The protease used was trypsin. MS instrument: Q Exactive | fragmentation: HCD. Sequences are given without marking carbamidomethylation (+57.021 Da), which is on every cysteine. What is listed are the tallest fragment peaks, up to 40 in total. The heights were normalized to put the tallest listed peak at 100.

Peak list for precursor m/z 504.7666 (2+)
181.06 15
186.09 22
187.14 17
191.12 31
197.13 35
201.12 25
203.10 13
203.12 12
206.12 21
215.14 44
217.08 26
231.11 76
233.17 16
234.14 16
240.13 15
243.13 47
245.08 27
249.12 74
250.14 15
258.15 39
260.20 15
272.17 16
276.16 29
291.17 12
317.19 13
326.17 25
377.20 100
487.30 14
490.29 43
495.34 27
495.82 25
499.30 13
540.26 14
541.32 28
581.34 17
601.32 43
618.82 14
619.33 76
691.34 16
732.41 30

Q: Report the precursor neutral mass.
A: 1007.519 Da, obtained as 2 × (m/z − 1.00728).

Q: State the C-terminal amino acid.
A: K, that is, lysine.

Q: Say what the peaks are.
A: [(276.16, "y2"), (377.20, "y3"), (490.29, "y4"), (619.33, "y5"), (732.41, "y6"), (258.15, "y2-H2O"), (601.32, "y5-H2O"), (249.12, "a2")]

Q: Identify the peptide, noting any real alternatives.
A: EFIEITEK
Estimated probability: 0.99

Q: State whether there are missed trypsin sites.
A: Zero.

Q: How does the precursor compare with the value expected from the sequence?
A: The deviation from the calculated m/z of 504.7660 is +1.1 ppm.

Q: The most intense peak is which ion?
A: m/z 377.20 is due to y3, that is, the last 3 residues (TEK), charge 1+.

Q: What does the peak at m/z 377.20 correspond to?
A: It is y3 at m/z 377.20: the last 3 residues (TEK), charge 1+.